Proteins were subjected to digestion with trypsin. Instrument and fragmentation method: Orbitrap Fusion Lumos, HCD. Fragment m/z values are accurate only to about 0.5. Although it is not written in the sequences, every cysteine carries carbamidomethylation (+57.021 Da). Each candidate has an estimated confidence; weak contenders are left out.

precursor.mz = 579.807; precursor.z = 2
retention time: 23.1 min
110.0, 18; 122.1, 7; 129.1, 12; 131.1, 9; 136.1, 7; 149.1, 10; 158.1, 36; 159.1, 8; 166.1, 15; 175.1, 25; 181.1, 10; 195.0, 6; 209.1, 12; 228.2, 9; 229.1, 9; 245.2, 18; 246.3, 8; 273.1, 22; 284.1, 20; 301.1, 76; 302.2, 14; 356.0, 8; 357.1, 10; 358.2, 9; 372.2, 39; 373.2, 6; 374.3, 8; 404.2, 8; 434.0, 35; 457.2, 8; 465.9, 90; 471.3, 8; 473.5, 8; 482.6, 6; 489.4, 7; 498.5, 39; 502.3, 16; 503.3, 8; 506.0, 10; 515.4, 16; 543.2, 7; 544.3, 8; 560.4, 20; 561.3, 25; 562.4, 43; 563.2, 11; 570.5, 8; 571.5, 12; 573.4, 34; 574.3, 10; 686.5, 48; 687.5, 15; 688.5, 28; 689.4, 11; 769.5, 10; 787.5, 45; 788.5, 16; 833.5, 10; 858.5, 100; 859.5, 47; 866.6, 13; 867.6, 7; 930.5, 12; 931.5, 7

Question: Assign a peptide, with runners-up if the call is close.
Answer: YHAVQGVAGTR
How sure: 99%

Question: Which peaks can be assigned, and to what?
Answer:
y9 858.5
b2 301.1
y9 isotope 859.5
y8 787.5
y10++ 498.5
b3 372.2
y7 688.5
y1 175.1
a2 273.1
y6 560.4
immonium H 110.0
y8 isotope 788.5
b9-NH3 866.6
y7 isotope 689.4
y4 404.2
b4 471.3
b9-NH3 isotope 867.6
y10-H2O++ 489.4
b3 isotope 373.2

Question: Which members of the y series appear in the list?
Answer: y1, y4, y6, y7, y8, y9 and y10.